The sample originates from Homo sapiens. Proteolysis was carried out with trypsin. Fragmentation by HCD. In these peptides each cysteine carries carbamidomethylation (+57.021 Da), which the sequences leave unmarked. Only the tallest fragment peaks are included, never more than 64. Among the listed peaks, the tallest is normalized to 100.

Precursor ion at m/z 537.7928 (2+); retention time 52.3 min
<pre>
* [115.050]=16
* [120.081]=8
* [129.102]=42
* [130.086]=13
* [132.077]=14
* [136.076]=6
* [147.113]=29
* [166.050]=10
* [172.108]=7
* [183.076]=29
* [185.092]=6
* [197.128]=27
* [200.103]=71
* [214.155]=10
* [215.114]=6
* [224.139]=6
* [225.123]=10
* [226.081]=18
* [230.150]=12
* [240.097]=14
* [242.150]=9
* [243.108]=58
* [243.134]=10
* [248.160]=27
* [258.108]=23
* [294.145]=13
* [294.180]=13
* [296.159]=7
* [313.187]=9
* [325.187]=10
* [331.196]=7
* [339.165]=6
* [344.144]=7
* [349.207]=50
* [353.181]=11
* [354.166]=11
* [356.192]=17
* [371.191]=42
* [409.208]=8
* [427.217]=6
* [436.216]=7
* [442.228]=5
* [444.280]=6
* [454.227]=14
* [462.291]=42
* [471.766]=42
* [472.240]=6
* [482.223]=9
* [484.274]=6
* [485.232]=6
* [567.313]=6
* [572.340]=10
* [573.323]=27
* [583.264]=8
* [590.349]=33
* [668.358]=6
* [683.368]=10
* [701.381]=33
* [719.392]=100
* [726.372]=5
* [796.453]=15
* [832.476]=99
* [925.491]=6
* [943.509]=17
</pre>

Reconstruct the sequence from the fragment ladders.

Given a precursor m/z of 537.7928 and a charge of 2+, the neutral mass equals 1073.571 Da.

Starting from water plus a proton (19.018), the y series reads from the C-terminus:
y1 147.113: +128.095 = K
y2 248.160: +101.047 = T
y3 349.207: +101.047 = T
y4 462.291: +113.084 = L/I
y5 590.349: +128.058 = Q
y6 719.392: +129.043 = E
y7 832.476: +113.084 = L/I
Interval from the last y ion to the full peptide (MH+): 242.10 = perhaps N + Q (order unknown)

b series, N-terminal end first, starting from the mass of a proton (1.007):
b? 115.050: +114.043 = maybe N, or G + G
b? 243.108: +128.058 = Q
b? 356.192: +113.084 = L/I
b? 485.232: +129.040 = E
b? 726.372: +241.140 = perhaps L/I + Q (order unknown)
Beyond the last b ion, up to the whole peptide (MH+, less water): 330.20 = a gap that this step does not resolve

Together the steps give [114.043 Da]QLEQLTTK, with each open stretch written as its mass. L stands for leucine or isoleucine, which have the same mass.

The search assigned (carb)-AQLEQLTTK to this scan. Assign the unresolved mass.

114.043 Da is (carb)-A, whose residues add up to 114.043.
Total: 1073.572 Da calculated, 1073.571 Da from the precursor.

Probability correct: 99%
Fragment assignments: b1 = 115.050; y1-H2O = 129.102; y1-NH3 = 130.086; y1 = 147.113; internal QL-CO = 214.155; a2 = 215.114; internal LE-H2O = 225.123; b2-NH3 = 226.081; y2-H2O = 230.150; internal EQ-H2O = 240.097; internal QL = 242.150; b2 = 243.108; internal LE = 243.134; y2 = 248.160; internal EQ = 258.108; y3-H2O = 331.196; b3-NH3 = 339.165; y3 = 349.207; internal QLE-H2O = 353.181; b3 = 356.192; internal QLE = 371.191; y4-H2O = 444.280; y4 = 462.291; y8-H2O²⁺ = 471.766; internal EQLT = 472.240; internal LEQL = 484.274; b4 = 485.232; y5-H2O = 572.340; y5-NH3 = 573.323; y5 = 590.349; y6-H2O = 701.381; y6 = 719.392; b6 = 726.372; y7 = 832.476; y8-NH3 = 943.509